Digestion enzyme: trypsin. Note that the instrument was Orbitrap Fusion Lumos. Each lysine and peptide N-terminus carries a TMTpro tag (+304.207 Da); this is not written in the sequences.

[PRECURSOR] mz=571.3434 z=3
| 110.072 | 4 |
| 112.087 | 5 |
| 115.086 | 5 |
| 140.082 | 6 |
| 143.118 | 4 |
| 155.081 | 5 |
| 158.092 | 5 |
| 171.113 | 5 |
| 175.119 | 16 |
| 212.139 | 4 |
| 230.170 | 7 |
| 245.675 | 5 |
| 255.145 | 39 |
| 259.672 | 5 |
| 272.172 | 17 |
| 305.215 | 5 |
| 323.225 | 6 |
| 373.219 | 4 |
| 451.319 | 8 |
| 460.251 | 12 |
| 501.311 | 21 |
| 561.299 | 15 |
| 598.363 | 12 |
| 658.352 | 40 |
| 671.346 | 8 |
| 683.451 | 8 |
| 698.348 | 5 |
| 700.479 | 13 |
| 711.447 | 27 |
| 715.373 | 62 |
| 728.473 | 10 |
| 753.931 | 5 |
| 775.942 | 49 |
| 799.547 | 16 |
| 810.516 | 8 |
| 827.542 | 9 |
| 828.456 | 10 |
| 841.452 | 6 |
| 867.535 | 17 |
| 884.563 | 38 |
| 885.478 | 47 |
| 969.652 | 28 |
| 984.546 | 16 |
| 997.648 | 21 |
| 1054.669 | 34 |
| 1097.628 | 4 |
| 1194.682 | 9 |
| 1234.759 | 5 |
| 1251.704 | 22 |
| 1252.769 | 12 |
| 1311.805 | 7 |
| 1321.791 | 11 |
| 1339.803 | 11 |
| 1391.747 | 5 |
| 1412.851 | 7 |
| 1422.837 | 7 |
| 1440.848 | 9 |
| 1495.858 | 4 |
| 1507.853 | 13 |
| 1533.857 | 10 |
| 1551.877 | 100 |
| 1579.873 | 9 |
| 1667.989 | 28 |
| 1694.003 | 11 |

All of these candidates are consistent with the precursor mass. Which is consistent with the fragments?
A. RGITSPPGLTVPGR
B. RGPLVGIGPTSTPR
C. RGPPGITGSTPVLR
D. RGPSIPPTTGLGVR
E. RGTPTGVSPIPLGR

B, peptide RGPLVGIGPTSTPR. Matched fragment ions of the b and y series: 4 for A, 22 for B, 5 for C, 6 for D and 4 for E.

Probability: 99%
Ion assignments: 715.373 y7, 885.478 y9, 658.352 y6, 255.145 y2-NH3, 884.563 b6, 1054.669 b8, 969.652 a7, 711.447 b4-NH3, 1251.704 y13, 501.311 b2-NH3, 997.648 b7, 867.535 b6-NH3, 272.172 y2, 984.546 y10, 799.547 a5, 175.119 y1, 561.299 y5, 700.479 a4, 460.251 y4, 1252.769 b10, 598.363 b3-NH3, 1339.803 b11, 1321.791 b11-H2O, 828.456 y8, 728.473 b4, 827.542 b5, 1194.682 y12, 1440.848 b12, 810.516 b5-NH3, 1422.837 b12-H2O, 1412.851 a12, 1311.805 a11, 158.092 y1-NH3, 155.081 int GP, 698.348 y7-NH3, 305.215 whole tag, 1234.759 b10-H2O, 259.672 b2 2+, 171.113 int GI, 112.087 immonium R-NH3, 373.219 y3, 1097.628 y11, 143.118 int GI-CO